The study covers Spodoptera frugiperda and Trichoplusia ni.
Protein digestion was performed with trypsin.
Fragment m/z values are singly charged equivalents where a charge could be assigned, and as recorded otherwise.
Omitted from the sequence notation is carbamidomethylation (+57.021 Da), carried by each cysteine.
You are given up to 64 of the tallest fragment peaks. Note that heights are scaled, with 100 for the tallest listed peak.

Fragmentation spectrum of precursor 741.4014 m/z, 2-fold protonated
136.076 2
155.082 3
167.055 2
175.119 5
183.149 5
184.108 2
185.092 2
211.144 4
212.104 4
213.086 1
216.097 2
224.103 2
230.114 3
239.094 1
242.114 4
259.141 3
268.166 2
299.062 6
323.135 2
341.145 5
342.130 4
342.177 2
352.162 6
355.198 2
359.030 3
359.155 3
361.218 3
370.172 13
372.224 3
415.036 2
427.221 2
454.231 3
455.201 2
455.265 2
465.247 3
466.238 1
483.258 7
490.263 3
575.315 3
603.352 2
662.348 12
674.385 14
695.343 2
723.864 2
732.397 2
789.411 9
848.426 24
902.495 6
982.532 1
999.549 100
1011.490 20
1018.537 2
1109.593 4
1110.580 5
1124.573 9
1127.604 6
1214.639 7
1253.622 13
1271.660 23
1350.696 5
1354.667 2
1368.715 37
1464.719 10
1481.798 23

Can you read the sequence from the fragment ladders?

The neutral mass calculated from the precursor m/z 741.4014 and charge 2+ is 1480.788 Da.

For the y series, read from the C-terminus and start from water plus a proton (19.018):
y1 175.119: +156.101 = R
y? 361.218: +186.099 = maybe W, or S + V; order not shown
y? 490.263: +129.045 = E
y? 603.352: +113.089 = L/I
y? 674.385: +71.033 = A
y? 789.411: +115.026 = D
y? 902.495: +113.084 = L/I
y? 999.549: +97.054 = P
y? 1127.604: +128.055 = Q
y? 1214.639: +87.035 = S
y? 1271.660: +57.021 = G
y? 1368.715: +97.055 = P
From the end of the y ladder to the whole peptide (MH+): 113.08 = L/I

b fragments, read from the N-terminus, starting with one proton (1.007):
b2 211.144: +210.137 = maybe L/I + P; order not shown
b3 268.166: +57.022 = G
b4 355.198: +87.032 = S
b5 483.258: +128.060 = Q

Combined: LPGSQPLDALE[186.099]R. These steps give only the mass of each gap. Read L as L or I.

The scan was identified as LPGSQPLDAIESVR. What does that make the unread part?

- SV: calculated 186.100, observed 186.099
The whole peptide comes to 1480.789 Da, against 1480.788 measured.

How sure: almost certain
Fragment matches:
ion	m/z
int. PG	155.082
y(1)	175.119
a(2)	183.149
b(2)	211.144
int. SQ	216.097
int. PGS-H2O	224.103
int. PGS	242.114
b(3)	268.166
b(4)	355.198
y(3)	361.218
int. PGSQ	370.172
int. QPLD	454.231
a(5)	455.265
b(5)-H2O	465.247
b(5)	483.258
y(4)	490.263
y(5)	603.352
y(6)	674.385
precursor-H2O++	732.397
y(7)	789.411
y(8)	902.495
y(9)	999.549
y(10)-H2O	1109.593
y(10)-NH3	1110.580
y(10)	1127.604
y(11)	1214.639
y(12)	1271.660
y(13)-H2O	1350.696
y(13)	1368.715
precursor	1481.798